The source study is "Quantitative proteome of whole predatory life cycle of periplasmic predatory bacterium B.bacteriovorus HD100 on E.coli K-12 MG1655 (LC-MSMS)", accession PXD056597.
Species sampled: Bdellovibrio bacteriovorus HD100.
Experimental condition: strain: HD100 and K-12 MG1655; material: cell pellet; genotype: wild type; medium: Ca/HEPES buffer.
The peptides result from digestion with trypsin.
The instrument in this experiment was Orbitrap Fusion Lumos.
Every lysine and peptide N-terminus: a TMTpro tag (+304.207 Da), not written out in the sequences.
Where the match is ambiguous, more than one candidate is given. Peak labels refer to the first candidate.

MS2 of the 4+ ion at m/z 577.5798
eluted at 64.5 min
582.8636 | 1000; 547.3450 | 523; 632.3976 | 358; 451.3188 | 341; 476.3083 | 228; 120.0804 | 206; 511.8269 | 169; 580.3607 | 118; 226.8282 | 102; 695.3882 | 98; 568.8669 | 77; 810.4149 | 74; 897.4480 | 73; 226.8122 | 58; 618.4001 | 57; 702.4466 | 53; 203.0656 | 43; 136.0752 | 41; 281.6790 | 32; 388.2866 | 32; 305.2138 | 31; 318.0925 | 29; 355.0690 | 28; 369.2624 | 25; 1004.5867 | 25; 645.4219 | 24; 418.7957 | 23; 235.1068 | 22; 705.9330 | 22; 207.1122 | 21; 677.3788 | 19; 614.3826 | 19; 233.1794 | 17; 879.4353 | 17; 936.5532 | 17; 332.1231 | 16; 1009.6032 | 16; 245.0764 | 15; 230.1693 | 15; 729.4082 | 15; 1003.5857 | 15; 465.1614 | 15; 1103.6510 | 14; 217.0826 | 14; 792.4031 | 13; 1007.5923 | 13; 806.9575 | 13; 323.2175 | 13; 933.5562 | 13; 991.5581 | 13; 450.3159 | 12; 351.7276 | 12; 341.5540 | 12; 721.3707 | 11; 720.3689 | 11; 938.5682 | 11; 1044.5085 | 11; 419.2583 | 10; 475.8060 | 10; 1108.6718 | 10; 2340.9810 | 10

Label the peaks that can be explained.
451.3188 (y1 +K), 580.3607 (y2 +E), 695.3882 (y3 +D), 810.4149 (y4 +D), 897.4480 (y5 +S), 1044.5085 (y6 +F), 369.2624 (b1++ +K), 418.7957 (b2++ +V), 476.3083 (b3++ +D), 511.8269 (b4++ +A), 547.3450 (b5++ +A), 582.8636 (b6++ +A), 632.3976 (b7++ +V), 705.9330 (b8++ +F), 806.9575 (b10++ +SD), 281.6790 (y2-H2O++), 677.3788 (y3-H2O), 792.4031 (y4-H2O), 879.4353 (y5-H2O), 203.0656 (int. SD), 207.1122 (int. FS-CO), 217.0826 (int. DE-CO), 235.1068 (int. FS), 245.0764 (int. DE), 318.0925 (int. SDD), 465.1614 (int. FSDD), 120.0804 (imm(F)), 305.2138 (intact tag)

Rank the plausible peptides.
KVDAAAVFSDDEK
Est. probability: 0.99
Runners-up: none

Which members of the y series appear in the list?
y1, y2, y3, y4, y5 and y6.

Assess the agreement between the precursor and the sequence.
The theoretical m/z is 577.5808, which gives an error of -1.7 ppm.

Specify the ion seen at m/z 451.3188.
m/z 451.3188: y1, the last residue (K), charge 1+.